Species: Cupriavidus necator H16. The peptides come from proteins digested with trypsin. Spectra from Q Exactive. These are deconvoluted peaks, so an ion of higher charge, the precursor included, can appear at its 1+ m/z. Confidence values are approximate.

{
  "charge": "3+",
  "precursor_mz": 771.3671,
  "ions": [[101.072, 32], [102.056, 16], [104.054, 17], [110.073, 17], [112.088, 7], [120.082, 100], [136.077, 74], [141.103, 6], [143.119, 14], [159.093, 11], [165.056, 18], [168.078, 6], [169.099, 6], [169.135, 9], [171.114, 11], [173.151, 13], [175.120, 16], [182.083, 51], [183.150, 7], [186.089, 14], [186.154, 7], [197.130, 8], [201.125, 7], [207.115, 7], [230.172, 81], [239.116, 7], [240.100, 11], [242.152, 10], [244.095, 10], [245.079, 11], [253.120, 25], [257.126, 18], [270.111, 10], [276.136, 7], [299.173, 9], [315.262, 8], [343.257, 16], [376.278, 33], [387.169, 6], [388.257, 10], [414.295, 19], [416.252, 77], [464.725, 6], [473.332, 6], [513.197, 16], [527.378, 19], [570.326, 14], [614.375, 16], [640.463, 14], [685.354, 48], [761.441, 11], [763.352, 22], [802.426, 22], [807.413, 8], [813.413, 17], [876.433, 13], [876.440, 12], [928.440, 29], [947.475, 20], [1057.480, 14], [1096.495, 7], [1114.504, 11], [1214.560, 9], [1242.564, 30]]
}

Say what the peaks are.
120.082: imm. F, 230.172: intact tag, 416.252: b1, 136.077: imm. Y, 182.083: y1, 685.354: b4, 101.072: imm. Q, 1242.564: b9, 928.440: b6, 253.120: y2, 257.126: internal QQ, 813.413: b5, 104.054: imm. M, 513.197: internal PGDQD, 102.056: imm. E, 570.326: b3, 143.119: internal IG-CO, 186.089: internal GQ, 1057.480: b7, 171.114: internal IG, 1114.504: b8, 159.093: imm. W, 245.079: internal DE, 270.111: internal PGD, 388.257: a1, 242.152: internal QI, 244.095: internal DQ, 299.173: internal GQI, 1096.495: b8-H2O, 276.136: internal QF

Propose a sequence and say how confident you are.
(tmt)-WPGDQDEGQIGLQQFMAY
Estimated confidence: 99%

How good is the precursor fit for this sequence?
We calculate m/z 771.3667, so the error is +0.5 ppm.

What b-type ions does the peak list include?
b1, b3, b4, b5, b6, b7, b8 and b9.